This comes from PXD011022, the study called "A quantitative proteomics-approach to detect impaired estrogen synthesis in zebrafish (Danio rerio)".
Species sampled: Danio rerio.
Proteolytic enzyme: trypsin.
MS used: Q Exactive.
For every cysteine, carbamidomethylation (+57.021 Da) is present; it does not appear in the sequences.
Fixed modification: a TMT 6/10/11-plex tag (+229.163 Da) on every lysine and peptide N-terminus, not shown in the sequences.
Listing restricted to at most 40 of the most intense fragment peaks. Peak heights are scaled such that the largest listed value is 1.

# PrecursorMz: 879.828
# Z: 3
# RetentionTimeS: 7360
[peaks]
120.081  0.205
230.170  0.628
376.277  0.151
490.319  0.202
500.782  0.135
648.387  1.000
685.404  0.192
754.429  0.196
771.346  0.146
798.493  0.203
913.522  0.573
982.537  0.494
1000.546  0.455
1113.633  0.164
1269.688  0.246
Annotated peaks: 376.277 = y1 +K; 490.319 = y2 +N; 648.387 = y4 +GT; 685.404 = b4; 798.493 = b5 +L; 913.522 = b6 +D; 1000.546 = b7 +S; 1113.633 = b8 +L; 982.537 = b7-H2O; 1269.688 = b10-H2O; 120.081 = immonium F; 230.170 = intact tag
Possible identities:
* VIENLDSLSSLESLFLGTNK [90%]
Modified residues: only the fixed ones | Backbone bonds with an ion: 8 of 19 | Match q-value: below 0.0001 | Precursor neutral mass: 2636.462 Da | Order not shown by the fragments: V1-N4, S9-L16, G17-T18